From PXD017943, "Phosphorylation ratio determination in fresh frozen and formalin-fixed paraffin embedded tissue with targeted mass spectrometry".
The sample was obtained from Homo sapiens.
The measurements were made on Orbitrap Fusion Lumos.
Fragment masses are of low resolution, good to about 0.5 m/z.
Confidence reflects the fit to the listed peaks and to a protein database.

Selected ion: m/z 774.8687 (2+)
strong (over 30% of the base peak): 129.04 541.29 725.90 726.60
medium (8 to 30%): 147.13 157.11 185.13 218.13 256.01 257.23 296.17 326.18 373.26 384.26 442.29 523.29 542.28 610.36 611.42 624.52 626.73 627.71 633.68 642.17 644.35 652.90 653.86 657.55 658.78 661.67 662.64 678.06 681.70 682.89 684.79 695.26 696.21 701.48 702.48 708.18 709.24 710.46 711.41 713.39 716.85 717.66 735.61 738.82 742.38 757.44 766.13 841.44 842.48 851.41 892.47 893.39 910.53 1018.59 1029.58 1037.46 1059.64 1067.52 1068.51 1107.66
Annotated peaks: y1 at 147.13, y2 at 218.13, y5 at 541.29, y6 at 708.18, b2 at 185.13, b3 at 256.01, b4 at 384.26, b6 at 642.17, b7 at 713.39, b8 at 841.44, y1-H2O at 129.04, y5-H2O at 523.29, y6-H3PO4 at 610.36, y10-H3PO4 at 1067.52, b7-H2O at 695.26, b9-H3PO4 at 910.53, a2 at 157.11, p-H3PO4 2+ at 725.90, p-H2O 2+ at 766.13, y5 M+1 at 542.28, y6-H3PO4 M+1 at 611.42, y10-H3PO4 M+1 at 1068.51
Suggested sequence: SPAKEEAKS[+79.9663]PPEAK (prob. 0.99)
Elemental formula: C63H106N17O26P | Precursor mass error: -0.3 ppm | Matched intensity: 41% | Bond coverage: 9 of 13 | Taxon: Homo sapiens